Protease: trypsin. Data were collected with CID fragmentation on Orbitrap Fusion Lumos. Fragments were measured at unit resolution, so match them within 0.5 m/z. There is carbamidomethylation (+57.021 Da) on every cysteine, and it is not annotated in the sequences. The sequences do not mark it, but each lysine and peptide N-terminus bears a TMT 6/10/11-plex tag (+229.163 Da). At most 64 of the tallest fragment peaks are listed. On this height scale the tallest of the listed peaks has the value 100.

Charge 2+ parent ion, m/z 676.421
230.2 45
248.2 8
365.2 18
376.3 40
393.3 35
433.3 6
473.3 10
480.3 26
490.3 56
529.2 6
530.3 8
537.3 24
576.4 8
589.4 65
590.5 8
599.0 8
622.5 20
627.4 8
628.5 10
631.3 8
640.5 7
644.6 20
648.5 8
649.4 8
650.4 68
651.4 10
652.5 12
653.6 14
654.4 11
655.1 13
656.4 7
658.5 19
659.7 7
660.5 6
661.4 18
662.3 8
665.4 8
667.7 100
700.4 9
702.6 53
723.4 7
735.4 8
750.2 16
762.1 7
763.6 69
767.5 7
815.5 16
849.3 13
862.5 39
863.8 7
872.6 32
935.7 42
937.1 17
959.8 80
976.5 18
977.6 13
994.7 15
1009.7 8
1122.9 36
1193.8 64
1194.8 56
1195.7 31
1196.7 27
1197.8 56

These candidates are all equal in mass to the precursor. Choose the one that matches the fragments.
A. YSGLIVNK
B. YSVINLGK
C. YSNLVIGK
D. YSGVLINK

The answer is A.

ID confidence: 99%
Explained peaks:
a1 365.2
y1 376.3
b1 393.3
y2-NH3 473.3
b2 480.3
y2 490.3
b3 537.3
y3 589.4
y3 isotope 590.5
b4 650.4
b4 isotope 651.4
p-H2O²⁺ 667.7
y4 702.6
a5 735.4
b5 763.6
y5 815.5
b6 862.5
y6 872.6
y7 959.8
b7 976.5
b7 isotope 977.6